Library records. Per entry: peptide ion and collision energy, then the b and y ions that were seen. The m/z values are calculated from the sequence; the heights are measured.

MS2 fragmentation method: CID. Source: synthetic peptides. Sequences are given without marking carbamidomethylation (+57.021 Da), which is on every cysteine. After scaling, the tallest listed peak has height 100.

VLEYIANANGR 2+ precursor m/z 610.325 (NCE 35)
* 602.300  100 y6
* 531.263  52 y5
* 715.385  41 y7
* 878.448  38 y8
* 689.387  36 b6
* 1007.490  35 y9
* 505.266  31 b4
* 417.220  21 y4
* 346.183  20 y3
* 504.249  19 y9^2
* 618.350  14 b5
* 213.160  12 b2
* 874.467  12 b8
* 342.202  12 b3
* 803.430  8 b7
* 988.510  6 b9
* 232.140  6 y2
* 560.791  4 y10^2
* 1045.531  2 b10
* 439.728  1 y8^2
* 1120.575  1 y10
* 358.196  1 y7^2
* 175.119  1 y1
* 266.135  1 y5^2

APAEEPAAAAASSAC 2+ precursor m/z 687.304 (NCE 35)
* 808.384  100 b9
* 950.458  88 b11
* 566.224  83 y6
* 879.421  83 b10
* 495.187  59 y5
* 1195.559  59 b14
* 876.388  52 y10
* 424.150  48 y4
* 737.346  48 b8
* 637.261  44 y7
* 498.219  37 b5
* 1037.490  36 b12
* 666.309  24 b7
* 708.298  20 y8
* 1124.522  20 b13
* 1005.431  20 y11
* 337.118  16 y3
* 250.086  15 y2
* 369.177  11 b4
* 1134.473  2 y12
* 779.335  1 y9
* 240.134  1 b3
* 595.272  1 b6
* 1205.510  1 y13

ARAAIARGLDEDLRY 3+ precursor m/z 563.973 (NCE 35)
* 620.326  100 b12^2
* 451.266  53 y3
* 498.291  29 b10^2
* 695.336  7 y5
* 731.886  7 y13^2
* 696.367  3 y12^2
* 355.725  3 b7^2
* 676.868  3 b13^2
* 554.341  2 b6
* 980.468  2 y8
* 483.304  2 b5
* 810.363  2 y6
* 440.777  1 b9^2
* 604.307  1 y10^2
* 228.146  1 b2
* 754.918  1 b14^2
* 462.227  1 y7^2
* 660.849  1 y11^2
* 338.182  1 y2
* 384.235  1 b8^2
* 370.220  1 b4
* 182.081  1 y1
* 710.442  1 b7
* 923.447  1 y7
* 299.183  1 b3
* 490.738  1 y8^2
* 995.574  1 b10
* 226.137  1 y3^2
* 566.293  1 y4
* 880.548  1 b9
* 767.464  1 b8
* 1124.617  1 b11

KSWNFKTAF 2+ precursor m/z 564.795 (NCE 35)
* 482.256  100 b8^2
* 791.420  69 b6
* 1000.489  58 y8
* 663.325  27 b5
* 963.505  27 b8
* 913.457  25 y7
* 466.266  19 y4
* 613.334  16 y5
* 237.123  15 y2
* 727.377  15 y6
* 446.737  14 b7^2
* 166.086  12 y1
* 892.468  10 b7
* 216.134  9 b2
* 402.214  7 b3
* 338.171  6 y3
* 516.257  6 b4
* 396.214  3 b6^2
* 364.192  3 y6^2
* 457.232  2 y7^2
* 332.166  1 b5^2

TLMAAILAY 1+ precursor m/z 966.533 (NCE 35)
* 785.459  100 b8
* 601.338  18 b6
* 714.422  18 b7
* 479.286  6 y4
* 488.254  5 b5
* 752.401  4 y7
* 621.361  2 y6
* 550.324  1 y5
* 417.217  1 b4
* 346.180  1 b3

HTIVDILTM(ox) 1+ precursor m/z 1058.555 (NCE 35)
* 792.461  100 b7
* 893.509  90 b8
* 679.377  88 b6
* 566.293  44 b5
* 451.266  14 b4
* 707.364  5 y6
* 820.448  4 y7
* 352.198  4 b3
* 921.496  3 y8
* 380.185  2 y3
* 608.296  2 y5
* 493.269  2 y4

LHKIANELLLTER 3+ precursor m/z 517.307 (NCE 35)
* 460.272  100 b8^2
* 631.377  98 y5
* 405.209  57 y3
* 650.385  56 y11^2
* 573.356  42 b10^2
* 494.277  23 y8^2
* 251.150  21 b2
* 718.915  17 y12^2
* 403.730  17 b7^2
* 744.461  15 y6
* 919.536  11 b8
* 806.452  9 b7
* 175.119  8 y1
* 623.880  7 b11^2
* 304.162  7 y2
* 372.734  7 y6^2
* 492.329  7 b4
* 316.192  6 y5^2
* 688.401  6 b12^2
* 677.409  6 b6
* 563.366  6 b5
* 339.208  4 b6^2
* 1032.620  2 b9
* 379.245  2 b3
* 259.650  2 y4^2
* 873.504  2 y7
* 190.126  1 b3^2
* 518.293  1 y4
* 282.187  1 b5^2
* 586.338  1 y10^2
* 1171.668  1 y10
* 529.796  1 y9^2
* 203.108  1 y3^2
* 1058.584  1 y9
* 987.547  1 y8
* 1145.704  1 b10
* 246.668  1 b4^2